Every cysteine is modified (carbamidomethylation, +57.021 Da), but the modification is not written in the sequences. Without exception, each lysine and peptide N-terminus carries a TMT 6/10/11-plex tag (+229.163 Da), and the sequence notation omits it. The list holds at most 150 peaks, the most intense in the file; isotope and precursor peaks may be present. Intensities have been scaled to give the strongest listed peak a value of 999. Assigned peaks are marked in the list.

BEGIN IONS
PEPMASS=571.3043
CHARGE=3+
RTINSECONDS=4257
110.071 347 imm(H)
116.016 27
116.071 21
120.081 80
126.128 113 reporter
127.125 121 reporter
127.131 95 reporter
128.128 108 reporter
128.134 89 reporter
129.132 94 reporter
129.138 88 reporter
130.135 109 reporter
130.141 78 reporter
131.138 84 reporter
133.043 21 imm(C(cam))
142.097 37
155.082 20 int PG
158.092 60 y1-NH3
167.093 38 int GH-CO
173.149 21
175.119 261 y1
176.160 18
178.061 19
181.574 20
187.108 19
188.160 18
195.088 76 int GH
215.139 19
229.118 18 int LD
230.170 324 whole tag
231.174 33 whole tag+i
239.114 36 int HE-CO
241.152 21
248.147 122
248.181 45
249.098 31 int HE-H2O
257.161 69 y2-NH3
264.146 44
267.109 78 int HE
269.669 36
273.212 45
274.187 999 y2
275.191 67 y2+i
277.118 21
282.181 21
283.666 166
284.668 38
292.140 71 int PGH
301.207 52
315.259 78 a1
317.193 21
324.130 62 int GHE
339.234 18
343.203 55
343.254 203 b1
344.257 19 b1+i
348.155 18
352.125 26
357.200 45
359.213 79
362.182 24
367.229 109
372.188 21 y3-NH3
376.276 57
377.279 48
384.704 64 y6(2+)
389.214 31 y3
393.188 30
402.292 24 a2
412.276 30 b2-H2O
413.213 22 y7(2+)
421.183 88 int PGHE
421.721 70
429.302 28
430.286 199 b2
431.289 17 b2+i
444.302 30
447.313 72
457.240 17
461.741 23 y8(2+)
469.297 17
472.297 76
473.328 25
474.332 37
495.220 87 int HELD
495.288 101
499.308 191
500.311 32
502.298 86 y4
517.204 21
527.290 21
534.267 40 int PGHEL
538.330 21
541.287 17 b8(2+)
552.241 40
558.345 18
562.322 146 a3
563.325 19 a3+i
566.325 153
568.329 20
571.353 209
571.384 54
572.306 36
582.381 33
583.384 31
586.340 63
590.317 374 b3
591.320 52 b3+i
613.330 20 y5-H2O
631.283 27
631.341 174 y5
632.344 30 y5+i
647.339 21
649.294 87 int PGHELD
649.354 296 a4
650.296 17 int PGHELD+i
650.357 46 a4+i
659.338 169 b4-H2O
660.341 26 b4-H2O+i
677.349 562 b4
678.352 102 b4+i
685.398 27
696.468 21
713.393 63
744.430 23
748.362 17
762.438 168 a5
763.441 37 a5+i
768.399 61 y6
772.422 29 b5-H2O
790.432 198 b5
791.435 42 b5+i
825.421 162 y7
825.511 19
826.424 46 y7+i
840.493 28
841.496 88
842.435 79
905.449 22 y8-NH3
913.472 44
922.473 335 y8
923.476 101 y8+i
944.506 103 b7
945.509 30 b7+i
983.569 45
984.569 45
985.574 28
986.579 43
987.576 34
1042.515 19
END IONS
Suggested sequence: LSCSLPGHELDVR - 0.99
Modifications: only the fixed ones; Formula: C70[13C]4H123N20[15N]O23S; Error: -0.9 ppm; Species: Mus musculus; Precursor neutral mass: 1710.891 Da; Order taken from the database: none

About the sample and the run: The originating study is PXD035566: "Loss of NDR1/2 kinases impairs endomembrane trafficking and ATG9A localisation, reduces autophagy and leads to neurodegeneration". The sample under study is from Mus musculus. Proteolysis: trypsin. For these measurements the instrument was Orbitrap Eclipse and fragmentation was done by HCD.